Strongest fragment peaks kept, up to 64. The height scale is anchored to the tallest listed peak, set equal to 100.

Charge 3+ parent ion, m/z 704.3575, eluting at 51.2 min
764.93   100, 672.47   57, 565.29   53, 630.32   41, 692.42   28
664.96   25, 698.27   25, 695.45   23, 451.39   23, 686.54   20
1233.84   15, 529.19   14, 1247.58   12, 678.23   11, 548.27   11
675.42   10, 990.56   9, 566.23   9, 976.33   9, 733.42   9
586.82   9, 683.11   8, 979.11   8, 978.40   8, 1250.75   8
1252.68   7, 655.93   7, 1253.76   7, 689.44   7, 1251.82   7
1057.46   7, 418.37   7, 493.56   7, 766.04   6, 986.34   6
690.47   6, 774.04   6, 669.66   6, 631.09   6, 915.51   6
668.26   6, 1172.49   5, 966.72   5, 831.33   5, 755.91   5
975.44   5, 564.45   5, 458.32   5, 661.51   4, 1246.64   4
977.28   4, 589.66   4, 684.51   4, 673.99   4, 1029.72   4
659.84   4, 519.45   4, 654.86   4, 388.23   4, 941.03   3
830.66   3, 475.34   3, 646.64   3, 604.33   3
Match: (tmtpro)-TC(cam)DYAAADSSSLNK(tmtpro)
Confidence: very strong
Mods: a TMTpro tag on the N-terminus, carbamidomethylation on C2 and a TMTpro tag on K14; Molecular formula: C76[13C]14H145N19[15N]4O32S; Theoretical neutral mass: 2110.0498 Da; Backbone bonds with an ion: 9 of 13; Species: Homo sapiens; Precursor neutral mass: 2110.051 Da; Stretches of unproven order: T1-A5
Ions assigned: 565.29 y2, 630.32 b9^2+, 664.96 b10-H2O^2+, 698.27 prec-H2O^3+, 451.39 y1, 529.19 b7^2+, 678.23 y3, 548.27 b2-H2O or y2-NH3, 586.82 b8^2+, 1057.46 b7, 986.34 b6, 915.51 b5, 1172.49 b8, 673.99 b10^2+

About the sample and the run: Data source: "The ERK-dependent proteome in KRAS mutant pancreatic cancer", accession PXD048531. Organism of origin: Homo sapiens. The study maps ERK-dependent protein and phosphosite changes in KRAS mutant pancreatic cancer cell lines treated with the selective ERK1/2 inhibitor SCH772984 or DMSO for 1 and 24 h. Each cell line forms one TMTpro 16-plex set (quadruplicates per condition and time), fractionated by high-pH reversed phase and analysed for global proteome and Fe-NTA/TiO2-enriched phosphoproteome. Recorded for this sample: material: cultured cells; health: pancreatic ductal adenocarcinoma (KRAS mutant); extract: total peptides (global proteome); multiplexed conditions: SCH772984 1 uM vs vehicle (DMSO), 1 h and 24 h; fraction: 15. Proteolysis was carried out with trypsin. Recorded with CID fragmentation (instrument: Orbitrap Fusion Lumos). The fragment scans are low resolution (about ±0.5 m/z).